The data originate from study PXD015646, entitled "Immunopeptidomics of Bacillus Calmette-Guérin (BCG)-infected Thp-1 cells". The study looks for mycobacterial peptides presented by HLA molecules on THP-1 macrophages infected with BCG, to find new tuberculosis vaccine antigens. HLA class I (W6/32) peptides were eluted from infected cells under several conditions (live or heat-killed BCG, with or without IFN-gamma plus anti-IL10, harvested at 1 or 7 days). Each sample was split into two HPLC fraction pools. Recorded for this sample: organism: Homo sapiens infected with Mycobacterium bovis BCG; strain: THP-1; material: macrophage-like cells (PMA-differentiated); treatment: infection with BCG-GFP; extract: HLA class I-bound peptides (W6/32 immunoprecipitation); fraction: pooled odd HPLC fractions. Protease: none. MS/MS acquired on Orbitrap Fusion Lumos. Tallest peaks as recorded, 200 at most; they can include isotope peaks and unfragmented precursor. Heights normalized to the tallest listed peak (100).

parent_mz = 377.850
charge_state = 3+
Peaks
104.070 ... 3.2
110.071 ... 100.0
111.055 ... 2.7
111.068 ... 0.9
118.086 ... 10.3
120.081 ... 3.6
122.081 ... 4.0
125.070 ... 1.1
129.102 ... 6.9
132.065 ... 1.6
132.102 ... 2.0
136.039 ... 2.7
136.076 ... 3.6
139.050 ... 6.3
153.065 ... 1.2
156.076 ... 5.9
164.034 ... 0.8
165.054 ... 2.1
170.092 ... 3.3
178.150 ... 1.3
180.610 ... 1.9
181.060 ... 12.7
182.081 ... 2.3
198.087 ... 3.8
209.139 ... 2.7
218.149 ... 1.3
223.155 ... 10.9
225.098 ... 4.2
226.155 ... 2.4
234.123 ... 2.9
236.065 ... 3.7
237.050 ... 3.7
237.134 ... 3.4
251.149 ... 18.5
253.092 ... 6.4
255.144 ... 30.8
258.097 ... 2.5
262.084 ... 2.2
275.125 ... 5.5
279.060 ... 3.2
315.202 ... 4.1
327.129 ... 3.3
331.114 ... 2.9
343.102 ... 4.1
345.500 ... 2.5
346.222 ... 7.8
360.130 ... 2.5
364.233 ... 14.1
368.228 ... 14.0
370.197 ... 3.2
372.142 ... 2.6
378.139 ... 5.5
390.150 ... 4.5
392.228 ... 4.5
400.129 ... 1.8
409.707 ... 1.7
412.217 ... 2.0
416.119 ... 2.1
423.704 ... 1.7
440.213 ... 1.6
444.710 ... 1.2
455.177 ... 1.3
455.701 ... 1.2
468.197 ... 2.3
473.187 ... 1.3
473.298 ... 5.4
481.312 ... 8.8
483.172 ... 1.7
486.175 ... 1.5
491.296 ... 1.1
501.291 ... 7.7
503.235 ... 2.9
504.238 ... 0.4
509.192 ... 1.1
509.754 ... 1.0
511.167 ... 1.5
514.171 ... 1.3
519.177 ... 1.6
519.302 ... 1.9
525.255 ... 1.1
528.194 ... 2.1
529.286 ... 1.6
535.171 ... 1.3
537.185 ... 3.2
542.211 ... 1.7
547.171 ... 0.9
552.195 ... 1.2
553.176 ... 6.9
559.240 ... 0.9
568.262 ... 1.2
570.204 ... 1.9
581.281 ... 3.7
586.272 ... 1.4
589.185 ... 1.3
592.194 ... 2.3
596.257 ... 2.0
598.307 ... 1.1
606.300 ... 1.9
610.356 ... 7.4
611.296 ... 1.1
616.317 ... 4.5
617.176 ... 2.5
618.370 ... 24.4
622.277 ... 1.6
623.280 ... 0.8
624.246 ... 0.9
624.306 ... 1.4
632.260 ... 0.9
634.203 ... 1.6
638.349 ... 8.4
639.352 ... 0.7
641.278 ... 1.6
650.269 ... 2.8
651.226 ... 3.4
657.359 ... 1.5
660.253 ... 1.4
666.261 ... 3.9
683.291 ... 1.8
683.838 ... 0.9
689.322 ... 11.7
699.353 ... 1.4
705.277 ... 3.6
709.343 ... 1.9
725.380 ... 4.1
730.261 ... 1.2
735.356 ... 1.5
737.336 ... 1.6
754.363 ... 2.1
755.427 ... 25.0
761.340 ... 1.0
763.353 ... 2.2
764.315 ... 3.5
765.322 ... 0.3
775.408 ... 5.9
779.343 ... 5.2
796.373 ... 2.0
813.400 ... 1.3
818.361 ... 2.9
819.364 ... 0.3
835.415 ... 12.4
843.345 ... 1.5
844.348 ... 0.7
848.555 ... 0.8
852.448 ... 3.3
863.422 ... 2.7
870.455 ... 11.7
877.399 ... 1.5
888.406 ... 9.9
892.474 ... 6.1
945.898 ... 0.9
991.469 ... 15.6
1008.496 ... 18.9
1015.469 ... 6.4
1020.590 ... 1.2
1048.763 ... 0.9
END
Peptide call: NM(+15.99)DHHILHV
Certainty: 0.99
Could also be: n/a
PTMs: oxidation on M2
Calculated mass: 1130.5291 Da
Cleavages seen: 7 of 8
Measured neutral mass: 1130.528 Da
Order not shown by the fragments: N1-M2
Peak identities:
y1: 118.086
y2: 255.144
y3: 368.228
y4: 481.312
y5: 618.370
y6: 755.427
y7: 870.455
b2: 262.084
b4: 514.171
b5: 651.226
b6: 764.315
b7: 877.399
y2-H2O: 237.134
y7-H2O: 852.448
b2-CH4SO: 198.087
b5-NH3: 634.203
b7-CH4SO: 813.400
a4: 486.175
int(HIL): 364.233
int(DHH): 390.150
int(M(+15.99)DH): 400.129
int(HHIL): 501.291
int(DHHI): 503.235
int(M(+15.99)DHH): 537.185
H immonium: 110.071
int(DHHI) iso1: 504.238
b6 iso1: 765.322